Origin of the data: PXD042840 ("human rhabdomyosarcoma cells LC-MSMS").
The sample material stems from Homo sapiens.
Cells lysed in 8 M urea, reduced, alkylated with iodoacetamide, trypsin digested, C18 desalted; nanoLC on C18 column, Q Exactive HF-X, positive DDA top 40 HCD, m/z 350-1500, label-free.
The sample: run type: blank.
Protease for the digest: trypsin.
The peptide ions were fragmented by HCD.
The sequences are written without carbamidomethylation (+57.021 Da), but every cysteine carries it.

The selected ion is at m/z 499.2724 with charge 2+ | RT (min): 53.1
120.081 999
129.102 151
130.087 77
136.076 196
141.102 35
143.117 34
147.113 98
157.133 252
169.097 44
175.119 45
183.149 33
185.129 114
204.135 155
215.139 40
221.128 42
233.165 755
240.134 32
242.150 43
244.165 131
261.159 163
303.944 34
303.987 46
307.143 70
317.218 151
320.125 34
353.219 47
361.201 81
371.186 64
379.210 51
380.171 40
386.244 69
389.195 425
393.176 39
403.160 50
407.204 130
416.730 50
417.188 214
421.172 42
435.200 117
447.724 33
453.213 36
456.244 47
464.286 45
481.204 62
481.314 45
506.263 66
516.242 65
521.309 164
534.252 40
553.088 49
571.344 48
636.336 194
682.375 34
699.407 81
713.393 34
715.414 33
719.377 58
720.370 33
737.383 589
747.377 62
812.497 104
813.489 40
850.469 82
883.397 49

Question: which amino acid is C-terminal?
K, that is, lysine.

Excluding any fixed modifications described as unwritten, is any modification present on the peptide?
Yes; deamidation on N4.

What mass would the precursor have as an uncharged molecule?
By the relation M = (m/z − 1.00728) × 2, M is 996.530 Da.

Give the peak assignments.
[(147.113, "y(1) +K"), (204.135, "y(2) +G"), (317.218, "y(3) +L"), (464.286, "y(4) +F"), (521.309, "y(5) +G"), (636.336, "y(6) +N(deam)"), (737.383, "y(7) +T"), (850.469, "y(8) +L"), (261.159, "b(2) +FL"), (534.252, "b(5) +TN(deam)G"), (129.102, "y(1)-H2O"), (130.087, "y(1)-NH3"), (719.377, "y(7)-H2O"), (416.730, "y(8)-H2O²⁺"), (516.242, "b(5)-H2O"), (233.165, "a(2)"), (506.263, "a(5)"), (215.139, "internal LT"), (320.125, "internal N(deam)GF"), (421.172, "internal TN(deam)GF"), (120.081, "imm(F)")]

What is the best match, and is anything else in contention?
* FLTN(deam)GFLGK: 99%

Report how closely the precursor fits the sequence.
The m/z should be 499.2713 in theory, so the error is +2.2 ppm.

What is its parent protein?
Sodium-coupled neutral amino acid transporter 4 (SLC38A4, Q969I6), residues 52 to 60.

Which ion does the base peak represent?
The signal at m/z 120.081 is annotated imm(F): the immonium ion of phenylalanine.